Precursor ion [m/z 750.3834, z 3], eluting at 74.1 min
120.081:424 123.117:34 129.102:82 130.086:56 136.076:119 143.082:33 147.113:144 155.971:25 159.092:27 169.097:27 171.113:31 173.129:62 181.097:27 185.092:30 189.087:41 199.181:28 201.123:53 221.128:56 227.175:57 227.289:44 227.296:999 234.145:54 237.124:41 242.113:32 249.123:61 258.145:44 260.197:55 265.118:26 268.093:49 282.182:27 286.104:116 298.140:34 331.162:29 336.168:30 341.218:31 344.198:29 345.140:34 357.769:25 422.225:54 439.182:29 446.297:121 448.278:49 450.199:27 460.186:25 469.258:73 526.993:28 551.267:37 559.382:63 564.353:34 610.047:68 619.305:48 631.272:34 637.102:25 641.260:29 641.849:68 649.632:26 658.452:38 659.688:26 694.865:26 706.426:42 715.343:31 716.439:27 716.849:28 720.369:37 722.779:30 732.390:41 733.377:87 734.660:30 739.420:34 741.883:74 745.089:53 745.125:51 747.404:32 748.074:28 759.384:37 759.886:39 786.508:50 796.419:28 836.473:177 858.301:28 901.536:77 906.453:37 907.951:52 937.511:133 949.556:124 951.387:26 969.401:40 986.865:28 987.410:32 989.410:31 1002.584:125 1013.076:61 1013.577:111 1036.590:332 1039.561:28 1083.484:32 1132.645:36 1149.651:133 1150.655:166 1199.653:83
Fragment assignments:
| m/z | ion |
|---|---|
| 147.113 | y1 +K |
| 260.197 | y2 +L |
| 446.297 | y4 +SV |
| 559.382 | y5 +L |
| 658.452 | y6 +V |
| 786.508 | y7 +Q |
| 901.536 | y8 +D |
| 1002.584 | y9 +T |
| 1149.651 | y10 +F |
| 189.087 | b2 +ST |
| 331.162 | b4 +AA |
| 987.410 | b10 |
| 129.102 | y1-H2O |
| 130.086 | y1-NH3 |
| 242.113 | b3-H2O |
| 460.186 | b5-H2O |
| 969.401 | b10-H2O |
| 341.218 | internal QVL |
| 345.140 | internal TDQ |
| 120.081 | imm. F |
| 136.076 | imm. Y |
| 1150.655 | y10 M+1 |
Assignment: STAAM(+15.99)STYTGIFTDQVLSVLK
Confidence: 99%
Precursor mass error: -0.6 ppm | Intensity explained: 29% | Species: Homo sapiens

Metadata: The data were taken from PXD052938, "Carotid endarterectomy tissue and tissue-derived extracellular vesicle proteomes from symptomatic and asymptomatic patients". Sample origin: Homo sapiens. The enzyme used for digestion was trypsin. Peptides were fragmented with HCD and the spectra were recorded on Orbitrap Exploris 480.